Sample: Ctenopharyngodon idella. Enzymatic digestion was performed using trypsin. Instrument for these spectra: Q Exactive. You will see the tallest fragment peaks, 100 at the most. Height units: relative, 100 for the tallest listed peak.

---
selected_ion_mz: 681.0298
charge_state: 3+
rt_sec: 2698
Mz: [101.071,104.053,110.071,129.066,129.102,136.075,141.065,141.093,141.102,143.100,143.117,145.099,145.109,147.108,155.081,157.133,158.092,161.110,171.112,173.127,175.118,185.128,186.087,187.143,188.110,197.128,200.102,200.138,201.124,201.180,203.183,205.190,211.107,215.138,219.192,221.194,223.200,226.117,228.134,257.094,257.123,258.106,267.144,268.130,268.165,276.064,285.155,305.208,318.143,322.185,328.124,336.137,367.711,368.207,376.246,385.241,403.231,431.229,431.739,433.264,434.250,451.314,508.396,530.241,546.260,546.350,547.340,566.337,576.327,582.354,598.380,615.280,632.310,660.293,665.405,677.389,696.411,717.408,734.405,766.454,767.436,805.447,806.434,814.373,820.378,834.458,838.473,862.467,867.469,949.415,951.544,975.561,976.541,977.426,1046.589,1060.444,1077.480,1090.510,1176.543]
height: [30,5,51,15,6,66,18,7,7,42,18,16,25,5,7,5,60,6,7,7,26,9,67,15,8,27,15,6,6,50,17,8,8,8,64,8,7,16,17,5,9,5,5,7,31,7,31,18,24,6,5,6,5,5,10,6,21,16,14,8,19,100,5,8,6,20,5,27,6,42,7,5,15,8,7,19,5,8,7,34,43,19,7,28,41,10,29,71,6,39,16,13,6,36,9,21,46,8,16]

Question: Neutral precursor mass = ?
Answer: 2040.068 Da, where the mass equals 3 times (m/z − 1.00728).

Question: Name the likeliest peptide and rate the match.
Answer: ITAVC(+57.02)DPGYILAGQMK(+304.21)
Confidence: 99%

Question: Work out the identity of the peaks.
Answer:
101.071	imm(Q)
104.053	imm(M)
136.075	imm(Y)
187.143	a2
197.128	b2-H2O
215.138	b2
257.123	AGQ internal
268.165	b3-H2O
305.208	tag ion
318.143	PGY internal
385.241	b4
431.229	PGYI internal
451.314	y1
582.354	y2
660.293	b6
767.436	y4
814.373	b8
838.473	y5
951.544	y6
977.426	b9
1090.510	b10

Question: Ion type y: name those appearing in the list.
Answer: y1, y2, y4, y5 and y6.

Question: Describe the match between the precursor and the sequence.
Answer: Calculated m/z 681.0303 implies an error of -0.7 ppm.